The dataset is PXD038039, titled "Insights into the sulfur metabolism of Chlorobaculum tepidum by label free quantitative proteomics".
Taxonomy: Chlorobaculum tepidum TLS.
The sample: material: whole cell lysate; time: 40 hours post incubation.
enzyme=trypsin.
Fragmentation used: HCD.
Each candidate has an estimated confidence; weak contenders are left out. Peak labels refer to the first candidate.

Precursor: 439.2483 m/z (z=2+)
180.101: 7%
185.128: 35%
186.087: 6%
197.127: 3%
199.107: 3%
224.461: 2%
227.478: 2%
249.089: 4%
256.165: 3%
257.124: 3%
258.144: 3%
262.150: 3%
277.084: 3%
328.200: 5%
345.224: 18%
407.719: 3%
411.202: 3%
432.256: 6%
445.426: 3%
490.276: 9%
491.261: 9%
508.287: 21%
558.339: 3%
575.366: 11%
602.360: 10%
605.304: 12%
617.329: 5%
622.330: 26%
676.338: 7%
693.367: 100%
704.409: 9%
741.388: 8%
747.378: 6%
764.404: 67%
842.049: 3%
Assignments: b2 185.13, int. AN 186.09, b3 256.17, int. AAN 257.12, y3-NH3 328.20, y3 345.22, y4-H2O 490.28, y4-NH3 491.26, y4 508.29, y5-NH3 605.30, y5 622.33, y6-NH3 676.34, y6 693.37, y7-NH3 747.38, y7 764.40
Candidate sequences:
1. LAANYGIR | 0.99
Bond coverage: 5 of 7; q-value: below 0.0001; Protein match: VWFA domain-containing protein (CT2278, Q8KA90); Position in protein: 223-230; Taxon: Chlorobaculum tepidum; Neutral mass: 876.482 Da